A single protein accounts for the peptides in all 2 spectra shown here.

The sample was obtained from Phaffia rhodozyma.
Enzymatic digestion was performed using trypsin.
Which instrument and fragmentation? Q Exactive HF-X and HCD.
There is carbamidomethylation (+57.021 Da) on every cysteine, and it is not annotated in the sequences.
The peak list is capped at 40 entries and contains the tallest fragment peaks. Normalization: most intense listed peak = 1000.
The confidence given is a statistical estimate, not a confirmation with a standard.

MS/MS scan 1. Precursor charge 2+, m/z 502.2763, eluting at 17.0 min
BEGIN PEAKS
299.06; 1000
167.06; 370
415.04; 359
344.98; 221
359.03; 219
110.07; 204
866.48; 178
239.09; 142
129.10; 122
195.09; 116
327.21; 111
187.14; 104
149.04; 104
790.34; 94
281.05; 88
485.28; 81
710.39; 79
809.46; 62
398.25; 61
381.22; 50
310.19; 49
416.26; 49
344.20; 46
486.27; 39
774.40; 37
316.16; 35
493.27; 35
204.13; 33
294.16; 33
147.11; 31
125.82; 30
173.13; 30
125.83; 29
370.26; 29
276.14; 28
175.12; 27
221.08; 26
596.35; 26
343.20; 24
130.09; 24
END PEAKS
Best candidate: HGVNGPIGPR (confidence 99%)
Peak labels:
BEGIN PEAKS
299.06; 1000 [none]
167.06; 370 [none]
415.04; 359 [none]
344.98; 221 [none]
359.03; 219 [none]
110.07; 204 [immonium H]
866.48; 178 [y9]
239.09; 142 [none]
129.10; 122 [none]
195.09; 116 [b2]
327.21; 111 [none]
187.14; 104 [none]
149.04; 104 [none]
790.34; 94 [none]
281.05; 88 [none]
485.28; 81 [none]
710.39; 79 [y7]
809.46; 62 [y8]
398.25; 61 [none]
381.22; 50 [none]
310.19; 49 [none]
416.26; 49 [none]
344.20; 46 [none]
486.27; 39 [none]
774.40; 37 [none]
316.16; 35 [none]
493.27; 35 [p-18^2+]
204.13; 33 [none]
294.16; 33 [b3]
147.11; 31 [none]
125.82; 30 [none]
173.13; 30 [none]
125.83; 29 [none]
370.26; 29 [none]
276.14; 28 [b3-18]
175.12; 27 [y1]
221.08; 26 [none]
596.35; 26 [y6]
343.20; 24 [none]
130.09; 24 [none]
END PEAKS

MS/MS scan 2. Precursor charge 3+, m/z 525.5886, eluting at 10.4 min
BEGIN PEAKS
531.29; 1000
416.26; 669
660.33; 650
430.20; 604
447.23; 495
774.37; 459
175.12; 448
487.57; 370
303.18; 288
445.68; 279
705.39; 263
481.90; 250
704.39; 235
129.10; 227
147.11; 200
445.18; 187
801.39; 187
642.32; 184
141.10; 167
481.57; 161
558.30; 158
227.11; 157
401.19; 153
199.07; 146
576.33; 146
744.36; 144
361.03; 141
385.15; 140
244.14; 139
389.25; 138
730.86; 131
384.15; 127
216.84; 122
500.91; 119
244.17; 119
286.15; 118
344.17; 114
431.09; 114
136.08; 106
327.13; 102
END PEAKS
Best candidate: SRADK(gg)ENEDLQR (confidence 99%)
Peak labels:
BEGIN PEAKS
531.29; 1000 [y4]
416.26; 669 [y3]
660.33; 650 [y5]
430.20; 604 [b4]
447.23; 495 [none]
774.37; 459 [y6]
175.12; 448 [y1]
487.57; 370 [none]
303.18; 288 [y2]
445.68; 279 [none]
705.39; 263 [none]
481.90; 250 [none]
704.39; 235 [none]
129.10; 227 [none]
147.11; 200 [none]
445.18; 187 [none]
801.39; 187 [b6]
642.32; 184 [y5-18]
141.10; 167 [none]
481.57; 161 [none]
558.30; 158 [none]
227.11; 157 [b2-17]
401.19; 153 [b6^2+]
199.07; 146 [none]
576.33; 146 [none]
744.36; 144 [y11^2+]
361.03; 141 [none]
385.15; 140 [none]
244.14; 139 [b2]
389.25; 138 [none]
730.86; 131 [none]
384.15; 127 [none]
216.84; 122 [none]
500.91; 119 [none]
244.17; 119 [none]
286.15; 118 [y2-17]
344.17; 114 [none]
431.09; 114 [none]
136.08; 106 [none]
327.13; 102 [none]
END PEAKS

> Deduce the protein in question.
Vacuolar protein sorting-associated protein 27 (A0A0F7SQR6).

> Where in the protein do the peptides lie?
SRADKENEDLQR (255-266), HGVNGPIGPR (359-368).

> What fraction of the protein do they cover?
The peptides cover 22 of the 755 residues, i.e. 3%.